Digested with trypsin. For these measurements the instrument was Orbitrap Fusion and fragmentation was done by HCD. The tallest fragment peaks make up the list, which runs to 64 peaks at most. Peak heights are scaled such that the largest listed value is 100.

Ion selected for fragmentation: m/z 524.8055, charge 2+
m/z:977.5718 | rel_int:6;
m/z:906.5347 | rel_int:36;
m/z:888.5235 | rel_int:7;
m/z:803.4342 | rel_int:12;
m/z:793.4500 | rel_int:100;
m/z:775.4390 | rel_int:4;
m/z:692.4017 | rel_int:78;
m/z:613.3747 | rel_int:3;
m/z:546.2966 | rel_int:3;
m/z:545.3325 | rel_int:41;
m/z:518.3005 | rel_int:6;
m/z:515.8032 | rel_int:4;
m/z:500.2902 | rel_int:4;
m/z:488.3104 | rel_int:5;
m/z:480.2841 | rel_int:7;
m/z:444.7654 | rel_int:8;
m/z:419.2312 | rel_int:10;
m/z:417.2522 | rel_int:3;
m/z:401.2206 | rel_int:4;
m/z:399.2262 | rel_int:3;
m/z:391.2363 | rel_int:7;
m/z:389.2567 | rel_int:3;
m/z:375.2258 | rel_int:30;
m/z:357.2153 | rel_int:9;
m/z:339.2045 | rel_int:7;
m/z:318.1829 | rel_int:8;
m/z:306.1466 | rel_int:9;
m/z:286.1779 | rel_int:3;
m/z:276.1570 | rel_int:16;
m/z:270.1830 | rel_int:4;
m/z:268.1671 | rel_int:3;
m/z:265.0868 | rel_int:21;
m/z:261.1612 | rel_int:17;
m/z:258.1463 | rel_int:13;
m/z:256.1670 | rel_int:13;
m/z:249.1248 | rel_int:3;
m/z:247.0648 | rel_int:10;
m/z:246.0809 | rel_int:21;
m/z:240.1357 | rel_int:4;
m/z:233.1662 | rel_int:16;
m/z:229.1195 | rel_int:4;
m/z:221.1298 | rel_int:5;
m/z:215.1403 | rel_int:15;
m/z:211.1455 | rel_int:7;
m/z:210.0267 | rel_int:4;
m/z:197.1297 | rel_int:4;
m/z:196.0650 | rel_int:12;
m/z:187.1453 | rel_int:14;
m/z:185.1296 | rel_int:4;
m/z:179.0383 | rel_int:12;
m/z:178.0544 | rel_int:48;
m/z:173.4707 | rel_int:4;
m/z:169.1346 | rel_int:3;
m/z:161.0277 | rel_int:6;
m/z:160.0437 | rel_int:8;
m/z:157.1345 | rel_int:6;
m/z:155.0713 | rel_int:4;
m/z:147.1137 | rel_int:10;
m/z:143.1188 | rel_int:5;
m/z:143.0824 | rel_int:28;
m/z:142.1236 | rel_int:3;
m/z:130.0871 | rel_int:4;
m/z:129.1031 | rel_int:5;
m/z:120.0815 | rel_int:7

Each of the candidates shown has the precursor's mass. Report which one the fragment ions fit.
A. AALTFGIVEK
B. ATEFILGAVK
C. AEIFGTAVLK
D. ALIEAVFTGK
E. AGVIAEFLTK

It's A: AALTFGIVEK.

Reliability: very high
Ions assigned: 793.4500 y7+, 692.4017 y6+, 545.3325 y5+, 906.5347 y8+, 375.2258 y3+, 143.0824 b2+, 276.1570 y2+, 215.1403 internal LT, 187.1453 internal LT-CO, 258.1463 y2-H2O+, 256.1670 b3+, 147.1137 y1+, 419.2312 internal LTFG, 357.2153 b4+, 306.1466 internal TFG, 444.7654 y8-H2O++, 318.1829 internal FGI, 120.0815 imm(F), 888.5235 y8-H2O+, 480.2841 y9-H2O++, 339.2045 b4-H2O+, 977.5718 y9+, 157.1345 internal AL-CO, 488.3104 y4+, 129.1031 y1-H2O+, 221.1298 internal TF-CO, 197.1297 internal LT-H2O, 270.1830 internal GIV, 229.1195 internal VE, 775.4390 y7-H2O+, 515.8032 prec-H2O++, 130.0871 y1-NH3+, 185.1296 internal AL, 286.1779 internal ALT, 249.1248 internal TF, 268.1671 internal ALT-H2O, 417.2522 internal FGIV, 399.2262 internal GIVE